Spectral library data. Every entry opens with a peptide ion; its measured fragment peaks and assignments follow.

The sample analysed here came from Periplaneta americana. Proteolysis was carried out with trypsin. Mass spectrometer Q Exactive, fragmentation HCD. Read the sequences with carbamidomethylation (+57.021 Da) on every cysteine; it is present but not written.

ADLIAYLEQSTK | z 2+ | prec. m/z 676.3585
120.081 (I=89)
127.087 (I=64)
129.102 (I=74) <y1-H2O>
136.076 (I=102) <Y immonium>
142.735 (I=69)
147.112 (I=95) <y1>
154.552 (I=74)
154.688 (I=81)
187.072 (I=75) <b2>
267.945 (I=62)
300.155 (I=684) <b3>
335.193 (I=82) <y3>
371.196 (I=82)
378.977 (I=67)
413.239 (I=89) <b4>
456.285 (I=72)
463.253 (I=85) <y4>
592.293 (I=120) <y5>
705.374 (I=281) <y6>
868.445 (I=476) <y7>
869.425 (I=82)
939.478 (I=1000) <y8>
1052.546 (I=278) <y9>
ID confidence: 0.99

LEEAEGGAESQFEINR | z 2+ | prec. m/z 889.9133
114.335 (I=84)
119.549 (I=84)
154.504 (I=106)
154.547 (I=126)
175.120 (I=119) <y1>
215.140 (I=161) <a2>
220.400 (I=100)
224.743 (I=204)
243.135 (I=462) <b2>
302.599 (I=91)
330.130 (I=173) <int(EEA)>
344.182 (I=77) <a3>
372.177 (I=159) <b3>
402.245 (I=153) <y3>
443.215 (I=136) <b4>
472.973 (I=95)
638.045 (I=88)
678.358 (I=342) <y5>
824.076 (I=92)
857.455 (I=107)
893.446 (I=599) <y7>
1022.477 (I=316) <y8>
1093.509 (I=138) <y9>
1136.922 (I=91)
1150.541 (I=427) <y10>
1207.573 (I=1000) <y11>
1208.544 (I=408)
1336.593 (I=482) <y12>
1407.616 (I=99)
1476.307 (I=114)
1645.097 (I=125)
ID confidence: 0.99

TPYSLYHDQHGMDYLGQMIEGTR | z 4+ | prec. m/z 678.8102
101.071 (I=79) <Q immonium>
103.423 (I=74)
104.053 (I=306) <M immonium>
110.071 (I=102) <H immonium>
120.805 (I=86)
129.102 (I=114)
136.076 (I=379) <Y immonium>
154.550 (I=76)
171.113 (I=75) <a2>
175.119 (I=107) <y1>
186.087 (I=81) <int(GQ)>
217.138 (I=125)
230.273 (I=75)
243.135 (I=84) <int(IE)>
248.414 (I=67)
285.341 (I=74)
333.188 (I=539) <y3>
462.230 (I=1000) <y4>
515.886 (I=128) <b13^3+>
550.286 (I=87)
561.236 (I=77)
575.314 (I=853) <y5>
706.359 (I=568) <y6>
715.817 (I=88) <b12^2+>
720.412 (I=78)
722.800 (I=131)
773.329 (I=980) <b13^2+>
834.404 (I=139) <y7>
840.863 (I=247)
841.354 (I=123)
854.864 (I=610) <b14^2+>
889.385 (I=103)
891.425 (I=392) <y8>
911.897 (I=101)
939.910 (I=116) <b16^2+>
948.405 (I=99)
977.428 (I=84) <b8>
1003.923 (I=131) <b17^2+>
1004.432 (I=295) <b17^2+ 13C>
2320.301 (I=92)
ID confidence: 0.99